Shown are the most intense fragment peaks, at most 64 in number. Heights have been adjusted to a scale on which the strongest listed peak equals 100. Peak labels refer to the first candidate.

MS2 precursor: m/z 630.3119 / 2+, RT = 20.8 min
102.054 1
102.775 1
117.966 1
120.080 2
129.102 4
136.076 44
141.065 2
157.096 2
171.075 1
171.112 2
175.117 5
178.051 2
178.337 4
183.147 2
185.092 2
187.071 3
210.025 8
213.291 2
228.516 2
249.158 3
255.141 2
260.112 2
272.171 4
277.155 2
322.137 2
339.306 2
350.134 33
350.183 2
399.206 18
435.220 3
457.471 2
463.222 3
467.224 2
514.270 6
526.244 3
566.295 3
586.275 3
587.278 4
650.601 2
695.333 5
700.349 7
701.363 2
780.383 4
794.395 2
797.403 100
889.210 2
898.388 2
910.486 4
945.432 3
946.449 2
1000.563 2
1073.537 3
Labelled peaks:
mz,ion
797.403,y6+
136.076,imm. Y
350.134,b3+
399.206,y6++
700.349,y5+
514.270,y4+
175.117,y1+
910.486,y7+
272.171,y2+
780.383,y6-NH3+
249.158,int. YL-CO
187.071,b2+
586.275,y9-NH3++
1073.537,y8+
463.222,b4+
435.220,a4+
322.137,a3+
277.155,int. YL
255.141,y2-NH3+
Peptide call: ADYLPWNQPR (0.99)
Modifications: none | Molecular formula: C58H82N16O16 | Backbone bonds with an ion: 7 of 9 | Taxon: Homo sapiens | Precursor neutral mass: 1258.609 Da | Order not fixed by the main ion series: A1-D2, N7-Q8

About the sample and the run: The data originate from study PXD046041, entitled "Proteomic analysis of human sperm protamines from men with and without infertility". Origin (species): Homo sapiens. The sample: material: sperm; extract: acid-extracted protamines, gel bands of protamine 1 and 2. Protease: trypsin. Note that the instrument was Orbitrap Fusion Lumos.